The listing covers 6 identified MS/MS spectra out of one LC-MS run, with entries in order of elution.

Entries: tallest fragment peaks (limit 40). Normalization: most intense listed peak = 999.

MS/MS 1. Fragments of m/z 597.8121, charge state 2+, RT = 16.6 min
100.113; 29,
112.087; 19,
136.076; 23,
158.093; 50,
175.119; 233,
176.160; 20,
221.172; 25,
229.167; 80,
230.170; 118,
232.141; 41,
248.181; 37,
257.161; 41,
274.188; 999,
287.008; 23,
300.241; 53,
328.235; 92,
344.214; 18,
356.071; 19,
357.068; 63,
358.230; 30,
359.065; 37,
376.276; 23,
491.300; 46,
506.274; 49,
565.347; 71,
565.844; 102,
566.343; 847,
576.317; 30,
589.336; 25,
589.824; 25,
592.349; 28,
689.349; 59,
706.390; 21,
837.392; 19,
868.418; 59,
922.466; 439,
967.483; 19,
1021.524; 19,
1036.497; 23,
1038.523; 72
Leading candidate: [TMT6plex]-QAMEPYAR (highly likely, 90%)
Precursor error: +2.6 ppm; Intensity explained: 15%; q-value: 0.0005; Order taken from the database: A2-E4, P5-A7
Annotation: 175.12 is y1 | 506.27 is y4 | 837.39 is y7 | 358.23 is b1 | 689.35 is b4 | 158.09 is y1-NH3 | 112.09 is imm(R-NH3) | 136.08 is imm(Y) | 230.17 is cleaved tag

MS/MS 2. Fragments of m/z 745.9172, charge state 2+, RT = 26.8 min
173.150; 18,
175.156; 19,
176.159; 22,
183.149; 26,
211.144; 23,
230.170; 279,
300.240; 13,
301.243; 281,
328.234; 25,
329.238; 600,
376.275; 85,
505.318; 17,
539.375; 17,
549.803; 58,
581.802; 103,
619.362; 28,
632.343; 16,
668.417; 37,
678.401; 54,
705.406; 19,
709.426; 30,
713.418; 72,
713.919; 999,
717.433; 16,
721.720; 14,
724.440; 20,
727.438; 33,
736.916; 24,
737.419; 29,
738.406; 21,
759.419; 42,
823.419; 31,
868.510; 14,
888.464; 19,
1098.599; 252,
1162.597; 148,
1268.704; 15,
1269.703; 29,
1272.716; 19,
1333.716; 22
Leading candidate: [TMT6plex]-VPLEGM[Oxidation]NEK[TMT6plex] (almost certain, 99%)
Precursor error: -1.2 ppm; Intensity explained: 85%; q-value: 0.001; Order taken from the database: P2-L3, G5-M6
Annotation: 376.28 is y1 | 505.32 is y2 | 619.36 is y3 | 823.42 is y5 | 1162.60 is y8 | 581.80 is y8++ | 329.24 is b1 | 539.38 is b3 | 668.42 is b4 | 759.42 is y5-CH4SO | 888.46 is y6-CH4SO | 1098.60 is y8-CH4SO | 549.80 is y8-CH4SO++ | 301.24 is a1 | 713.92 is p-CH4SO++ | 736.92 is p-H2O++ | 230.17 is cleaved tag | 737.42 is p-H2O++ iso1

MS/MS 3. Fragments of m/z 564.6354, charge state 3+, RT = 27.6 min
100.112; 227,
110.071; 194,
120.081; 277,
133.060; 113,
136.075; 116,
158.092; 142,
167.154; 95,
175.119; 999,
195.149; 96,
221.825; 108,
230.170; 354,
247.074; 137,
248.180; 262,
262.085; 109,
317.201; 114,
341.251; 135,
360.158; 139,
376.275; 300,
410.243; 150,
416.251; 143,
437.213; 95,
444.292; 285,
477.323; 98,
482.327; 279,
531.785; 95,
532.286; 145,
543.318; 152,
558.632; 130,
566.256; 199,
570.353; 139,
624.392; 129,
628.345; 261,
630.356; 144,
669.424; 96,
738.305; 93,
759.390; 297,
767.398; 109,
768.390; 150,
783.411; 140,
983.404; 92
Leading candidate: [TMT6plex]-RIPLSGTGDEFDR (highly likely, 90%)
Precursor error: +0.1 ppm; Intensity explained: 44%; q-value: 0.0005; Order taken from the database: R1-L4, S5-T7, G8-D9, F11-D12
Annotation: 175.12 is y1 | 437.21 is y3 | 566.26 is y4 | 738.31 is y6 | 983.40 is y9 | 628.35 is b10++ | 759.39 is b12++ | 158.09 is y1-NH3 | 482.33 is b2-NH3 | 558.63 is p-H2O+++ | 120.08 is imm(F) | 230.17 is cleaved tag

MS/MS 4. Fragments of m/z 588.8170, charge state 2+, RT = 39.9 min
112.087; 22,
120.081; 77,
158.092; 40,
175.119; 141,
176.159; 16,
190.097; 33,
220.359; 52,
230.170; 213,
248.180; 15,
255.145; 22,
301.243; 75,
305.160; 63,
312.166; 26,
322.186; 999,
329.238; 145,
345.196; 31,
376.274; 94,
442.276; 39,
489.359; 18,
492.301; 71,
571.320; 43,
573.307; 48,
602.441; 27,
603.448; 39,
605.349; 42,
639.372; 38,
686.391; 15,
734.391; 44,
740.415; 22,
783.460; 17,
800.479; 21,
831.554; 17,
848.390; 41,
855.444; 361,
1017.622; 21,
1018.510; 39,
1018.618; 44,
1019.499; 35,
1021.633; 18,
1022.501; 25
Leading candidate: [TMT6plex]-VYFTDFR (almost certain, 99%)
Precursor error: +1.4 ppm; Intensity explained: 73%; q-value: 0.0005; Order taken from the database: none
Annotation: 175.12 is y1 | 322.19 is y2 | 848.39 is y6 | 329.24 is b1 | 492.30 is b2 | 639.37 is b3 | 740.42 is b4 | 855.44 is b5 | 158.09 is y1-NH3 | 305.16 is y2-NH3 | 301.24 is a1 | 112.09 is imm(R-NH3) | 120.08 is imm(F) | 230.17 is cleaved tag
Probable co-eluting peptide: [TMT6plex]-LFDEIGPR [z=2] - 442.28 is y4 | 571.32 is y5 | 605.35 is b3 | 734.39 is b4

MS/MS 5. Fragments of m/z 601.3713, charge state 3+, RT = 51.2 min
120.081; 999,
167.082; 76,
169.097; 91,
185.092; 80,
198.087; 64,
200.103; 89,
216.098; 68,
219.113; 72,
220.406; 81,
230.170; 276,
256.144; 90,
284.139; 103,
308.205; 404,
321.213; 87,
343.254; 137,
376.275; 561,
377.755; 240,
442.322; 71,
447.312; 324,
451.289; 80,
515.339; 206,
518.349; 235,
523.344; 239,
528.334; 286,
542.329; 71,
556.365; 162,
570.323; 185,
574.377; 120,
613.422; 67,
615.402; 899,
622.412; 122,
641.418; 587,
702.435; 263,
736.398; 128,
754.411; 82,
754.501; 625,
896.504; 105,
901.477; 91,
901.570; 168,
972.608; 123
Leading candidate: [TMT6plex]-ALNILFAQSPAAK[TMT6plex] (almost certain, 98%)
Precursor error: +2.9 ppm; Intensity explained: 73%; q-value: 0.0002; Order taken from the database: A1-N3
Annotation: 376.28 is y1 | 447.31 is y2 | 518.35 is y3 | 615.40 is y4 | 308.21 is y4++ | 702.44 is y5 | 528.33 is b3 | 641.42 is b4 | 754.50 is b5 | 901.57 is b6 | 972.61 is b7 | 613.42 is a4 | 167.08 is internal SP-H2O | 169.10 is internal PA | 185.09 is internal SP | 198.09 is internal QS-H2O | 200.10 is internal AQ | 216.10 is internal QS | 219.11 is internal FA | 120.08 is imm(F) | 230.17 is cleaved tag

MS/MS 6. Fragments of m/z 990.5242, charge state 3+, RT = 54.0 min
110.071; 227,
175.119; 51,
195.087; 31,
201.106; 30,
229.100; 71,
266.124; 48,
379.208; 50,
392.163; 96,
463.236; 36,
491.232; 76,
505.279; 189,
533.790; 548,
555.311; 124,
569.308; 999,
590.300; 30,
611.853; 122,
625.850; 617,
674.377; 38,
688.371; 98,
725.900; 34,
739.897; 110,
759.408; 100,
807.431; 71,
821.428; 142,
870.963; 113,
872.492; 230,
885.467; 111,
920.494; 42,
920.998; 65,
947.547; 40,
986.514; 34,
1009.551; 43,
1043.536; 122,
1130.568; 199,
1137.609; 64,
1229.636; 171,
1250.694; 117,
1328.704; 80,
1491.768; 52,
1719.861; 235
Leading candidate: [TMT6plex]-ETLDALHGALPMYVVSGTPEEELLR (almost certain, 99%)
Precursor error: +3.0 ppm; Intensity explained: 92%; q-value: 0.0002; Order taken from the database: E1-D4, P19-L24
Annotation: 175.12 is y1 | 885.47 is y7 | 986.51 is y8 | 1043.54 is y9 | 1130.57 is y10 | 1229.64 is y11 | 1328.70 is y12 | 1491.77 is y13 | 1719.86 is y15 | 688.37 is b4 | 759.41 is b5 | 872.49 is b6 | 1009.55 is b7 | 505.28 is b7++ | 533.79 is b8++ | 1137.61 is b9 | 569.31 is b9++ | 1250.69 is b10 | 625.85 is b10++ | 674.38 is b11++ | 739.90 is b12++ | 821.43 is b13++ | 870.96 is b14++ | 920.49 is b15++ | 195.09 is internal HG | 201.11 is internal PM-CO | 229.10 is internal PM | 266.12 is internal HGA | 379.21 is internal ALHG | 392.16 is internal PMY | 491.23 is internal PMYV | 590.30 is internal PMYVV | 110.07 is imm(H) | 921.00 is b15++ iso1

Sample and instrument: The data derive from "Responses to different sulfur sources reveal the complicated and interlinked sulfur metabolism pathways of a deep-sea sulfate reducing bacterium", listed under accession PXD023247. The sample is from Oceanidesulfovibrio marinus. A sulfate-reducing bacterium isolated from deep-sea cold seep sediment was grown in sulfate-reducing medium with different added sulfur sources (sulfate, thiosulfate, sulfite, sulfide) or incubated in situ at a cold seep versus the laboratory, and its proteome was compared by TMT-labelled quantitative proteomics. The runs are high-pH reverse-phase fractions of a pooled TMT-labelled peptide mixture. Cells lysed by sonication in 8 M urea; reduced, alkylated, trypsin digested; TMT labelled, pooled; high-pH reverse-phase fractionation; nanoLC-MS/MS on Q Exactive Plus, NSI positive mode, data-dependent acquisition. Sample conditions: run type: fraction series; strain: CS1; material: cells. Enzyme: trypsin. MS/MS on Q Exactive Plus, fragmentation by HCD.